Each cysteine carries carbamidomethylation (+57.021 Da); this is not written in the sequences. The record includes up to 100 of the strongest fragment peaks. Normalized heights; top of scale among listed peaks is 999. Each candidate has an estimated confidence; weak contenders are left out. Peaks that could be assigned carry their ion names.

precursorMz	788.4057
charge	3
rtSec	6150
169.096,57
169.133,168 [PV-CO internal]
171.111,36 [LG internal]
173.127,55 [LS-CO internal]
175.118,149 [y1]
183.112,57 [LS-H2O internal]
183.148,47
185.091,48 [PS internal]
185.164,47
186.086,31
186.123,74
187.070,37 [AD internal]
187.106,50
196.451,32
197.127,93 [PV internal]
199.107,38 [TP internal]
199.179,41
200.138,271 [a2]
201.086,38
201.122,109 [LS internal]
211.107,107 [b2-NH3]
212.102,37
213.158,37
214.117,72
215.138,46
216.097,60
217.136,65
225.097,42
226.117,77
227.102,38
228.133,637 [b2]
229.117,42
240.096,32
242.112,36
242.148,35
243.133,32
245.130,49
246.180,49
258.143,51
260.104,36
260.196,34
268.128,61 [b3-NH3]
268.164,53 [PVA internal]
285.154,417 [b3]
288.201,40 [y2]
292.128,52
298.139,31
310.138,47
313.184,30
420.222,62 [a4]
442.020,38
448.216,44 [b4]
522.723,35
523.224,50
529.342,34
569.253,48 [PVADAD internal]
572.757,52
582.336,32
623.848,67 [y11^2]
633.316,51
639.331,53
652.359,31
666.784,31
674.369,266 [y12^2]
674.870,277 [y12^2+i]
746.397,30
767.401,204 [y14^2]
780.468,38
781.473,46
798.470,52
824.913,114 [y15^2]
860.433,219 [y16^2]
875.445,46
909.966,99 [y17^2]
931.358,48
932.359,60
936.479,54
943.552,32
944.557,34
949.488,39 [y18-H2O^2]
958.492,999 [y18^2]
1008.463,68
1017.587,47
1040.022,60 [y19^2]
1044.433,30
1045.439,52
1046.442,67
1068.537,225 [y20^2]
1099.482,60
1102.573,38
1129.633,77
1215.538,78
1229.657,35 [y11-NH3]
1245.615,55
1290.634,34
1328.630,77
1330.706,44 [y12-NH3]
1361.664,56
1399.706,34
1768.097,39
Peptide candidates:
  NLGYPVADADTPSAYLSSRPIR, confident, 99%
Theoretical neutral mass: 2362.1917 Da | Precursor error: +1.5 ppm | Explained intensity: 63% | Cleavages seen: 11 of 21 | From protein: XPG N-terminal domain-containing protein (LOC115566983, A0A671WHP6) | Protein's organism: Sparus aurata | Order taken from the database: N1-L2, A9-D10, P12-P20

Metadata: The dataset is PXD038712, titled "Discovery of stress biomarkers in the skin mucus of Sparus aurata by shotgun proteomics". The sample analysed here came from Sparus aurata. Sample conditions: material: skin mucus; treatment: hypoxia. Proteins were proteolysed with trypsin. Source instrument: Q Exactive.